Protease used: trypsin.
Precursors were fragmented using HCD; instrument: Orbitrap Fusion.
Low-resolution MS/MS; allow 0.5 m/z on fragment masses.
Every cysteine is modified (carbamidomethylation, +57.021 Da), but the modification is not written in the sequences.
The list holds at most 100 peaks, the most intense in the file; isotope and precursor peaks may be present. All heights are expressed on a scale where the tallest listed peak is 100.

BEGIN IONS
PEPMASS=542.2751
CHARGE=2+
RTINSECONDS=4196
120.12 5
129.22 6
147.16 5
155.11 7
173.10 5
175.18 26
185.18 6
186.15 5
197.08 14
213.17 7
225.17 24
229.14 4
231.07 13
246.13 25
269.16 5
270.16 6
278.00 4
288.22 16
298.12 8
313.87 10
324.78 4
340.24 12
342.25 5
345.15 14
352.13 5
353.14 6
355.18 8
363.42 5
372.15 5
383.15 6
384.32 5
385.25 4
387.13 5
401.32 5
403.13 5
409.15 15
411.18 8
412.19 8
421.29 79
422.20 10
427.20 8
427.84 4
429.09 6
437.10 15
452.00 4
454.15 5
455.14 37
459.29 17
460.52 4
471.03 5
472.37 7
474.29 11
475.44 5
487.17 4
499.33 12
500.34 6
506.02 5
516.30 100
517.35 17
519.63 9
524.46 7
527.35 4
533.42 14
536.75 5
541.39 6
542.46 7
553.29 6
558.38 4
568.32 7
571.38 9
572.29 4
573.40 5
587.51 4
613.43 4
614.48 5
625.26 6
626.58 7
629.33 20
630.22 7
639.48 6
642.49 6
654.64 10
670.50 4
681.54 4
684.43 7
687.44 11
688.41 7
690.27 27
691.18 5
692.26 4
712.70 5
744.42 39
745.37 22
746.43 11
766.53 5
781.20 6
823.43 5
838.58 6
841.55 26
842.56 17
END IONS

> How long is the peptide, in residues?
The peptide is 10 residues long.

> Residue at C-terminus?
Arginine (R)

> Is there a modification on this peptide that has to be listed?
Yes (cyclisation to pyroglutamate on the N-terminus).

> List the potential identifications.
#1 [-17.0265]-QLDDLGNVAR	firm

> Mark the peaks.
y(5)+ (516.30); y(8)-H2O++ (421.29); y(7)+ (744.42); b(4)+ (455.14); y(1)+ (175.18); y(2)+ (246.13); b(2)+ (225.17); y(7)+ isotope (745.37); y(6)+ (629.33); y(4)+ (459.29); y(5)+ isotope (517.35); b(4)-H2O+ (437.10); y(3)+ (345.15); a(2)+ (197.08); precursor-H2O++ (533.42); b(3)+ (340.24); a(4)+ (427.20); y(6)+ isotope (630.22); b(5)+ (568.32); b(6)+ (625.26); y(2)-NH3+ (229.14)

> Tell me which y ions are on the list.
y1, y2, y3, y4, y5, y6 and y7.

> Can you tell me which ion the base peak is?
That's y(5)+ at m/z 516.30, in other words the last 5 residues (GNVAR), charge 1+.

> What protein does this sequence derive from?
Methyl-accepting chemotaxis protein (KEC54_15885, A0A2N9AQD0), residues 72 to 81.